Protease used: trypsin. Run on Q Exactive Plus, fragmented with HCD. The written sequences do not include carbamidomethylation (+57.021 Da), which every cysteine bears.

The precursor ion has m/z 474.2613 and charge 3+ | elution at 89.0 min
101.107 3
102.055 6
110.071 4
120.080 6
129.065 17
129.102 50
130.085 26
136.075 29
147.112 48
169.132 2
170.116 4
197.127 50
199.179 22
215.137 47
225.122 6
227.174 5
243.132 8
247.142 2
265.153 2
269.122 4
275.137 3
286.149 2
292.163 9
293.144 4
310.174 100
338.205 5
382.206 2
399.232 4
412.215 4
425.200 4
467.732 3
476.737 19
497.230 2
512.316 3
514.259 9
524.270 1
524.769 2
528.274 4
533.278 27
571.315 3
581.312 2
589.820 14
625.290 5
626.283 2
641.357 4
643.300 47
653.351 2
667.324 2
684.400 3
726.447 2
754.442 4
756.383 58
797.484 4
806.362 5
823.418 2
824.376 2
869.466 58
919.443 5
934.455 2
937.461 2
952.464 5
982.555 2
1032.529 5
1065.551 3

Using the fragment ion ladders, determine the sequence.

The precursor appears at m/z 474.2613 with charge 3+; its neutral mass is 1419.762 Da.

y series, reading in from the C-terminus, initial value water plus a proton (19.018):
y1 147.112: +128.094 = K
y2 310.174: +163.062 = Y
y3 425.200: +115.026 = D
y5 667.324: +242.124 = perhaps E + L/I, or K + N (order unknown)
y6 823.418: +156.094 = R
y7 952.464: +129.046 = E
y8 1065.551: +113.087 = L/I
Interval from the last y ion to the full peptide (MH+): 355.22 = a gap, left open

From a start of one proton (1.007), the b ions read from the N-terminal end:
b2 243.132: +242.125 = perhaps E + L/I, or K + N (order unknown)
b(n) 754.442: +511.310 = a gap, left open

The complement of y 1065.551 lies 113.09 from b 243.132: L/I

Together the steps give <gap 242.125>LLER<gap 242.124>DYK, with each open stretch written as its mass. L stands for leucine or isoleucine, which have the same mass.

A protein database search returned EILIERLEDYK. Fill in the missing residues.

242.125 Da is EI, whose residues add up to 242.127.
242.124 Da is LE, whose residues add up to 242.127.
Its calculated mass is 1419.761 Da, and the precursor gives 1419.762.

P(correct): 0.99
Matched peaks: 101.107 is imm K | 102.055 is a1 | 129.102 is y1-H2O | 130.085 is y1-NH3 | 136.075 is imm Y | 147.112 is y1 | 199.179 is internal-IL-CO | 215.137 is a2 | 225.122 is b2-H2O | 227.174 is internal-IL | 243.132 is b2 | 286.149 is internal-ER | 292.163 is y2-H2O | 293.144 is y2-NH3 | 310.174 is y2 | 338.205 is b3-H2O | 399.232 is internal-IER | 412.215 is y6²⁺ | 425.200 is y3 | 467.732 is y7-H2O²⁺ | 476.737 is y7²⁺ | 512.316 is internal-LIER | 514.259 is internal-RLED | 524.270 is y8-H2O²⁺ | 524.769 is y8-NH3²⁺ | 528.274 is internal-ERLE | 533.278 is y8²⁺ | 581.312 is y9-NH3²⁺ | 589.820 is y9²⁺ | 667.324 is y5 | 726.447 is a6 | 754.442 is b6 | 823.418 is y6 | 934.455 is y7-H2O | 952.464 is y7 | 1065.551 is y8